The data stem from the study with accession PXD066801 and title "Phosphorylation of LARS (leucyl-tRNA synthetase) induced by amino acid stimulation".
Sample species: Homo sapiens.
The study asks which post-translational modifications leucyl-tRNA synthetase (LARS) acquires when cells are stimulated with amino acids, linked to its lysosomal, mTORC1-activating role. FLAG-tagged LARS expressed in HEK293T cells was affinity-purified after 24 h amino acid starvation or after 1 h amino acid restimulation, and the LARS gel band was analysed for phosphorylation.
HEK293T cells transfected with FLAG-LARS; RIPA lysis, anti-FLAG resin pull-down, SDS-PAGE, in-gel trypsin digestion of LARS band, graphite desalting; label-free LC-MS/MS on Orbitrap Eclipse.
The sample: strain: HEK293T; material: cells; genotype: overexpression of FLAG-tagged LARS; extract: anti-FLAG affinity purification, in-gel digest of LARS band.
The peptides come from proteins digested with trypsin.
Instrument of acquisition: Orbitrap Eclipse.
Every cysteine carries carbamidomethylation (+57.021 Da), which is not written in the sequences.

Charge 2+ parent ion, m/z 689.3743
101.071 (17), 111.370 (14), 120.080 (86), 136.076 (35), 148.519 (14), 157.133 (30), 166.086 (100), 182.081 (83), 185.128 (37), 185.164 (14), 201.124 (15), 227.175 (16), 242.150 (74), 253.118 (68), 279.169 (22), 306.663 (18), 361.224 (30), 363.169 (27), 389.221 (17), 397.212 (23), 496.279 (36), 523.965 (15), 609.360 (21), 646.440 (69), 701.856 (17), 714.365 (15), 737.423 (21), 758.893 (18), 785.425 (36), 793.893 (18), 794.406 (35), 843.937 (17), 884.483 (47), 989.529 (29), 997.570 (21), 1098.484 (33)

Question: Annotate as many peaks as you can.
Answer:
120.080 immonium F
182.081 y1
242.150 b3
253.118 y2
884.483 b9
185.128 b2
785.425 b8
496.279 int. PEGLV
136.076 immonium Y
157.133 a2
361.224 a4
989.529 y9
363.169 y3-H2O
997.570 b10
609.360 int. PEGLVI
101.071 immonium Q
389.221 b4

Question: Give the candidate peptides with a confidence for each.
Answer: ALGFPEGLVIQAY
Estimated confidence: 99%

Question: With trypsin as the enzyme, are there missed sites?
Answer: Missed sites: 0.